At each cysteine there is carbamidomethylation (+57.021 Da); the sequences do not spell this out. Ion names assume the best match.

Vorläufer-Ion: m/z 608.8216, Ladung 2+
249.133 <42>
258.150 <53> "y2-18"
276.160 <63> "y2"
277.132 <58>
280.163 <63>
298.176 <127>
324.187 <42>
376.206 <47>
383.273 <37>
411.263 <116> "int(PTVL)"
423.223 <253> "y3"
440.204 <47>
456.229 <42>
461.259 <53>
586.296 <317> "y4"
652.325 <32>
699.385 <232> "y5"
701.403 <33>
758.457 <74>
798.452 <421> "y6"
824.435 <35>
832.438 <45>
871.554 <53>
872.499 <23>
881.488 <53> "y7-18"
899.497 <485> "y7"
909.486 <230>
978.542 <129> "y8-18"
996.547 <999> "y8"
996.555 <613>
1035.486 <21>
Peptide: GYPTVLYFEK (high)
Molecular formula: C60H85N11O16; Error: +9.1 ppm; Intensity explained: 64%; Bonds covered: 7 of 9; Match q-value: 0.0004; Measured neutral mass: 1215.629 Da

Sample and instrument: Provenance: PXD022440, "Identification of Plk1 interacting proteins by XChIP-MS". The sample was obtained from Xenopus laevis. Sample conditions: material: chromatin immunoprecipitate from sperm nuclei replicated in egg extract; extract: formaldehyde cross-linked chromatin immunoprecipitation, in-gel tryptic digest. Enzyme: trypsin. Instrument: TripleTOF 4600.